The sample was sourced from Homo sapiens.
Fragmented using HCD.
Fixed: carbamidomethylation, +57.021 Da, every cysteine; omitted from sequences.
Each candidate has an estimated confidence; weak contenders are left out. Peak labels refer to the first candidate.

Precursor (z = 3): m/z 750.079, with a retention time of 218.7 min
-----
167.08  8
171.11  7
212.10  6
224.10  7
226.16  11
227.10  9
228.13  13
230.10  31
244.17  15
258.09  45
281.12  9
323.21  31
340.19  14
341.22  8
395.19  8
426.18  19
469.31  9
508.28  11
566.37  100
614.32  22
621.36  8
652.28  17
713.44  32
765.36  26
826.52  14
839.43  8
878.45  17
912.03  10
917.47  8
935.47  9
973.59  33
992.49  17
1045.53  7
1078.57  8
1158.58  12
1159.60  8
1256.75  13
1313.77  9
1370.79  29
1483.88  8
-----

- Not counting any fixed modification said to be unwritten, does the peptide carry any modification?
  No, nothing to report.

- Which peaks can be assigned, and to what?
  244.17: y2 +PK; 469.31: y4 +PK; 566.37: y5 +P; 713.44: y6 +F; 826.52: y7 +L; 973.59: y8 +F; 1256.75: y11 +PSV; 1313.77: y12 +G; 1370.79: y13 +G; 1483.88: y14 +L; 912.03: y17 2+ +PEL; 258.09: b2 +PC; 426.18: b4 +PA; 652.28: b6 +PE; 765.36: b7 +L; 878.45: b8 +L; 935.47: b9 +G; 992.49: b10 +G; 226.16: y2-H2O; 230.10: a2; 171.11: internal LG; 212.10: internal GGP; 227.10: internal PE; 228.13: internal LGG; 323.21: internal PPK; 340.19: internal PEL; 395.19: internal PAPE; 508.28: internal PAPEL; 621.36: internal PAPELL

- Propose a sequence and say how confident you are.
  PCPAPELLGGPSVFLFPPKPK (prob. 0.99)

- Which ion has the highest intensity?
  The ion y5 gives the peak at m/z 566.37; it corresponds to the last 5 residues (PPKPK), charge 1+.

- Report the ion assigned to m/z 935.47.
  m/z 935.47 is b9: the first 9 residues (PCPAPELLG), charge 1+.

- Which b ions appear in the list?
  b2, b4, b6, b7, b8, b9 and b10.